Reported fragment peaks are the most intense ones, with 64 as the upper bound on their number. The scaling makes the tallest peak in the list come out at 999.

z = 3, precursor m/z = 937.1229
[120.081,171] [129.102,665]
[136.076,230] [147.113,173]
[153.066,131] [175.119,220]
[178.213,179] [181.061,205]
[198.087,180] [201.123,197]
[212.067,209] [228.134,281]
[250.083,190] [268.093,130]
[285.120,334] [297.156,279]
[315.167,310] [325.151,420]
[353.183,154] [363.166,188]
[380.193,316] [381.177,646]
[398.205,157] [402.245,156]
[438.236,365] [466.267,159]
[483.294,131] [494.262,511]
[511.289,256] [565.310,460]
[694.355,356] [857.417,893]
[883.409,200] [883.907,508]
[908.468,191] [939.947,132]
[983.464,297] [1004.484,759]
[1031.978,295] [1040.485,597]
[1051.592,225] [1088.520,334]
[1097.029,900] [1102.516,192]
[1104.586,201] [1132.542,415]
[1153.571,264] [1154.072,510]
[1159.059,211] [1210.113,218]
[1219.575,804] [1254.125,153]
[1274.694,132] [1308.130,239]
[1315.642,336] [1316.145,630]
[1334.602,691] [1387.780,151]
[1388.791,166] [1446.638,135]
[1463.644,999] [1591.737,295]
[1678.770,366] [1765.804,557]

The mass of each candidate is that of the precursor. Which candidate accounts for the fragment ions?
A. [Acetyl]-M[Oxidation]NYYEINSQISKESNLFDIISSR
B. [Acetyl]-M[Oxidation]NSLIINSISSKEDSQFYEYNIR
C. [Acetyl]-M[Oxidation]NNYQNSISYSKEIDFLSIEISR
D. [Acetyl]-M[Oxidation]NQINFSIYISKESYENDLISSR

B
b and y ions matched to peaks: 1 for A, 20 for B, 3 for C and 2 for D.

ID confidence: 90%
Matched peaks: 120.081 = Imm-F | 136.076 = Imm-Y | 175.119 = y1 | 201.123 = internal SL | 228.134 = internal IN | 297.156 = internal NSL-H2O | 315.167 = internal NSL | 363.166 = internal SQF | 402.245 = y3 | 565.310 = y4 | 694.355 = y5 | 857.417 = y6 | 883.409 = y14++ | 939.947 = y15++ | 983.464 = y16++ | 1004.484 = y7 | 1031.978 = y17-NH3++ | 1040.485 = y17++ | 1088.520 = y18-NH3++ | 1097.029 = y18++ | 1132.542 = y8 | 1153.571 = y19++ | 1154.072 = y19++ iso1 | 1210.113 = y20++ | 1219.575 = y9 | 1334.602 = y10 | 1463.644 = y11 | 1591.737 = y12 | 1678.770 = y13 | 1765.804 = y14